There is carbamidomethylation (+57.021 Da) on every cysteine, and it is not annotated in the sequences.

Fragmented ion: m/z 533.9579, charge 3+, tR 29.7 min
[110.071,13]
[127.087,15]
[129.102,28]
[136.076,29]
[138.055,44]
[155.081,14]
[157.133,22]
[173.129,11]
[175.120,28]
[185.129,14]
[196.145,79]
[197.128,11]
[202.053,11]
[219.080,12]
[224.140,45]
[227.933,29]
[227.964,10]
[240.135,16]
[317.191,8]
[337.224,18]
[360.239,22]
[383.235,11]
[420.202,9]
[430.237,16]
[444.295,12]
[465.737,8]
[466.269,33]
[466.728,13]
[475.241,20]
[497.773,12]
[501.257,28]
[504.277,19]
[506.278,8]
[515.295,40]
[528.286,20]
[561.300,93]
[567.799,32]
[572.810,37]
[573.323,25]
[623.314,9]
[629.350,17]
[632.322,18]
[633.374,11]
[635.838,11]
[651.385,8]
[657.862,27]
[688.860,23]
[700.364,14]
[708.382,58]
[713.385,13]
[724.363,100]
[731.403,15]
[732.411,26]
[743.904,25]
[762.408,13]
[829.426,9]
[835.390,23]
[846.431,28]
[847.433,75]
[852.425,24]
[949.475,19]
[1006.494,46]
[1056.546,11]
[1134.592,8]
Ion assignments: no assignments
Top candidate: no confident match

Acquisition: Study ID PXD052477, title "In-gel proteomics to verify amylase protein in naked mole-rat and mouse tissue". Organisms in this study: Mus musculus and Heterocephalus glaber. Conditions of this sample: extract: in-gel tryptic digest. The sample was digested using trypsin. Run on Orbitrap Exploris 480, fragmented with HCD.